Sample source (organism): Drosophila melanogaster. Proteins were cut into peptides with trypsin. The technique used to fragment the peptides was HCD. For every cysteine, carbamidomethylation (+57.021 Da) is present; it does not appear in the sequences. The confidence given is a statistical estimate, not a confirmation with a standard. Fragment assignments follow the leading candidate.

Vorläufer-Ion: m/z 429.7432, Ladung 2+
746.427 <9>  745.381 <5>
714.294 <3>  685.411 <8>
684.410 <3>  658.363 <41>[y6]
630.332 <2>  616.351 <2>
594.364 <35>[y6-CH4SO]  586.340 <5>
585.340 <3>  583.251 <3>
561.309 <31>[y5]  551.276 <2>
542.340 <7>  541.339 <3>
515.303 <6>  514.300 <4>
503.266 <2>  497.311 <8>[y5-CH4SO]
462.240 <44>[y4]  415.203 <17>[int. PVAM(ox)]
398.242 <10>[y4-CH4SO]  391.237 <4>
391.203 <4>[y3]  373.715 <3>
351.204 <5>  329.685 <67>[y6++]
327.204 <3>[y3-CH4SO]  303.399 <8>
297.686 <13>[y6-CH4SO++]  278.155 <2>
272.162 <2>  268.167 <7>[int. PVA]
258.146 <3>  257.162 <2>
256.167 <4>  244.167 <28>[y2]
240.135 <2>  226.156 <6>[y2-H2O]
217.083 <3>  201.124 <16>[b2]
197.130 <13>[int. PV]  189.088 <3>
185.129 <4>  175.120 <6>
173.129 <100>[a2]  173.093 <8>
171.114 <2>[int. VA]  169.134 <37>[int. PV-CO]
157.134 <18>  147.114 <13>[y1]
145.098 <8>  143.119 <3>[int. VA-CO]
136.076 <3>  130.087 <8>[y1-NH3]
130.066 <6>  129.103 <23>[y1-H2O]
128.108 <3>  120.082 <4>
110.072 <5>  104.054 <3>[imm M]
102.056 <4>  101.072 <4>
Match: SLPVAM(ox)PK 99%
Modified residues: oxidation on M6 | Molecular formula: C38H67N9O11S | Theoretical neutral mass: 857.4681 Da | Mass error: +4.4 ppm | Matched intensity: 75% | Bonds covered: 6 of 7 | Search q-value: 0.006 | Measured neutral mass: 857.472 Da | Residues the ladder does not order: S1-L2